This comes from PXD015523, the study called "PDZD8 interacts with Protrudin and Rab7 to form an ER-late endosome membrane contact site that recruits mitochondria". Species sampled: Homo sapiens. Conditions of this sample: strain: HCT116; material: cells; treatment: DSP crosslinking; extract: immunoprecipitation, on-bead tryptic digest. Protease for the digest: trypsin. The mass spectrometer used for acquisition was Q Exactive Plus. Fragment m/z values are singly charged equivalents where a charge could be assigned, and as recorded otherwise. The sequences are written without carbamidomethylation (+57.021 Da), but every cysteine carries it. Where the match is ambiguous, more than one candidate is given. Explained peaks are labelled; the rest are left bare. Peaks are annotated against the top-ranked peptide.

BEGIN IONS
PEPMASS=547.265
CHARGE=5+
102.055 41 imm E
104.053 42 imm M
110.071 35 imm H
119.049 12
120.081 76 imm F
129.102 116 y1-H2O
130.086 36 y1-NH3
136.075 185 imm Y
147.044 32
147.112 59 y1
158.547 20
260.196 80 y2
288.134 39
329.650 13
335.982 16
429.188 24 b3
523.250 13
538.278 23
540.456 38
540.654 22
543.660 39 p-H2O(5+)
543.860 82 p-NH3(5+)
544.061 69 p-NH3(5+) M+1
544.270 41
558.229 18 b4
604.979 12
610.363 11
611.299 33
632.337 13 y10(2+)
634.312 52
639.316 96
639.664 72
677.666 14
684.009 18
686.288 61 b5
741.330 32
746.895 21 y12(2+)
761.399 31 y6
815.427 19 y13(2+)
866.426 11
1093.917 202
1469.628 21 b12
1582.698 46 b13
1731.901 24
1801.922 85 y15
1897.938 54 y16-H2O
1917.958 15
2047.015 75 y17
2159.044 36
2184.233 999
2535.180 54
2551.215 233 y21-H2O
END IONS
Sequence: YQHEQMNATHTQLFLEKDEEIK (99%)
Mods: none
Monoisotopic mass: 2731.2912 Da
Matched intensity: 44%
Precursor neutral mass: 2731.289 Da